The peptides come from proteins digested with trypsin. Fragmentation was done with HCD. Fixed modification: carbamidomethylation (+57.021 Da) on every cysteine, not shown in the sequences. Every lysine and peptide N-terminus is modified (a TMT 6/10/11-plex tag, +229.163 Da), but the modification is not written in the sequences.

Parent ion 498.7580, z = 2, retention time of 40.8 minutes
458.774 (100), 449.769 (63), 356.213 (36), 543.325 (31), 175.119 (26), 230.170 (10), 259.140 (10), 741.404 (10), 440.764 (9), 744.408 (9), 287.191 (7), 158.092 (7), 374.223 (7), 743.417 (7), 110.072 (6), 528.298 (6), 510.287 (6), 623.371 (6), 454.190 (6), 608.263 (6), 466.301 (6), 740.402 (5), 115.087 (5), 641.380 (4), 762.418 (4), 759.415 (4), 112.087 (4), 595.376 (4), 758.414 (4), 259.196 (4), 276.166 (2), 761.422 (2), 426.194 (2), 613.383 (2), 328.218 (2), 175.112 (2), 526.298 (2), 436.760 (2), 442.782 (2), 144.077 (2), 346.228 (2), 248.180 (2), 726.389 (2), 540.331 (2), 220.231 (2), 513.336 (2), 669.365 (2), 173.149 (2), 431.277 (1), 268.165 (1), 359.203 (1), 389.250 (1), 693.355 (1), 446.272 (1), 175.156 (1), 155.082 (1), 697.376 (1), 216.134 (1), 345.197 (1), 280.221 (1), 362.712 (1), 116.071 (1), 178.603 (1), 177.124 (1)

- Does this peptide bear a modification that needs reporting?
  Reportable modification: yes; phosphorylation on S2.

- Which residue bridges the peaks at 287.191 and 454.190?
  Observed difference: 166.999. Matching residue: serine (S) with phosphorylation. Residue mass: 166.998.

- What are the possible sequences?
  GS[+79.9663]PGLTR
Est. probability: 99%
Also possible: n/a

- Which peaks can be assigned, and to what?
  Imm-R-NH3 = 112.09, int PG = 155.08, y1-NH3 = 158.09, y1 = 175.12, whole tag = 230.17, y2-NH3 = 259.14, a1 = 259.20, int PGL = 268.17, y2 = 276.17, b1 = 287.19, b2-H3PO4 = 356.21, y3 = 389.25, a2 = 426.19, y4 = 446.27, precursor-H3PO4^2 = 449.77, b2 = 454.19, b4-H3PO4 = 510.29, y5-NH3 = 526.30, y5 = 543.33, b4 = 608.26, b5-H3PO4 = 623.37

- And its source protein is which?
  PEX5-related protein (Pex5l, Q8C437), residues 377 to 383.

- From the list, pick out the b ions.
  b1, b2 and b4.

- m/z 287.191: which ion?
  mz=287.191; ion=b1; description=the first residue (G), charge 1+